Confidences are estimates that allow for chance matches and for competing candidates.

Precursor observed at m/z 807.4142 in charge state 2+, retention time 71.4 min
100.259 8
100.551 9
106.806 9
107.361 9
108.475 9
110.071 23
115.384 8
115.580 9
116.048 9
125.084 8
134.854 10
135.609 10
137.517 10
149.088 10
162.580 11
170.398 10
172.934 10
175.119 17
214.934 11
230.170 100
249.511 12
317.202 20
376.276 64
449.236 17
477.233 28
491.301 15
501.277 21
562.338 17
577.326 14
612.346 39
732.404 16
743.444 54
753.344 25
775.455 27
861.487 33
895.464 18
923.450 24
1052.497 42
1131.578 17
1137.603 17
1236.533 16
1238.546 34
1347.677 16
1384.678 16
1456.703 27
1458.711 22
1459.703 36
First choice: [+229.1629]-SC[+57.0215]FEGLEADK[+229.1629]
Estimated confidence: 99%
Calculated mass: 1612.8173 Da | Precursor mass error: -2.1 ppm | Intensity explained: 44% | Bond coverage: 7 of 9 | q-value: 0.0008 | Organism: Felis catus | Measured neutral mass: 1612.814 Da | Order not shown by the fragments: F3-E4, G5-L6
Matched peaks:
y1	376.276
y2	491.301
y3	562.338
y6	861.487
y8	1137.603
b1	317.202
b2	477.233
b4	753.344
b6	923.450
b7	1052.497
b9	1238.546
a2	449.236
tag ion	230.170

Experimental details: Taxonomy: Felis catus. The study profiles metabolic reprogramming in the kidneys of domestic cats with spontaneous chronic kidney disease, comparing healthy controls, early-stage (IRIS 1/2) and late-stage (IRIS 3/4) CKD. Renal cortex and medulla proteomes were measured with TMT 6-plex multiplexing, with pooled reference channels in every set, alongside serum metabolomics and tissue RNA-seq. Recorded for this sample: material: kidney medulla. Protease: trypsin. Run on Orbitrap Fusion Lumos.